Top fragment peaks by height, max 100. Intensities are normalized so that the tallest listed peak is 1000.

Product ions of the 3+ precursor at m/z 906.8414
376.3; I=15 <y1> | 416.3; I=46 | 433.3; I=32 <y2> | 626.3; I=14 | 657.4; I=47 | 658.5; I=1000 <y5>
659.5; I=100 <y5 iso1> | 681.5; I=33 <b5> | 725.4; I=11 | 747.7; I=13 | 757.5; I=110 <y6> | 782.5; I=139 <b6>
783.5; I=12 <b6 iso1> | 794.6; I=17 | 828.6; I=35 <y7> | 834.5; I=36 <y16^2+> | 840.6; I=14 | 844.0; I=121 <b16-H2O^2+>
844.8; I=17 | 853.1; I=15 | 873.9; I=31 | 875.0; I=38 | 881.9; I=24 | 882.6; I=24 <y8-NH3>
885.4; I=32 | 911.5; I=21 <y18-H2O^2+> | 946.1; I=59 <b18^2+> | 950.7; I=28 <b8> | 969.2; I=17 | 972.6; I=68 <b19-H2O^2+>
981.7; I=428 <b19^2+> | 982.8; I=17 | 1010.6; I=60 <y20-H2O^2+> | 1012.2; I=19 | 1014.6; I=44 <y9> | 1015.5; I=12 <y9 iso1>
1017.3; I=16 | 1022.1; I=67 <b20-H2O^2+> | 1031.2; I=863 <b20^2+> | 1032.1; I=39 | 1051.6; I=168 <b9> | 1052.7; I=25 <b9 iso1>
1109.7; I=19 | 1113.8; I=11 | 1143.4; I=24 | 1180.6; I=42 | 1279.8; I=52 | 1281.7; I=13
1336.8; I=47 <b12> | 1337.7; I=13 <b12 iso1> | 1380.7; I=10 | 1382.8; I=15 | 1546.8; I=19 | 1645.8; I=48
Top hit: (+229.16)-SVPPATPATPTSPATVDAAVPGAGK(+229.16) (almost certain)
Chemical formula: C115[13C]8H202N28[15N]2O38; Precursor mass error: +0.7 ppm; Cleavages seen: 11 of 24; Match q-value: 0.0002; Organism: Homo sapiens; Residues the ladder does not order: S1-A5, P7-A8, P10-S12, P13-V16, D17-A18, P21-A23

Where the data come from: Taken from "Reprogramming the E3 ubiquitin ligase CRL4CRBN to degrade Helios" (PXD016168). Derived from Homo sapiens. Sample conditions: run type: fraction series; strain: Jurkat; material: cells; health: T-cell acute lymphoblastic leukemia cell line; time: 4 hours; tmt channels: vehicle (DMSO) x3, ALV1 1 µM, ALV2 1 µM; fraction: 24. Cleavage enzyme: trypsin. The instrument was Orbitrap Fusion Lumos, and the fragmentation method was CID. Fragments were measured at unit resolution, so match them within 0.5 m/z.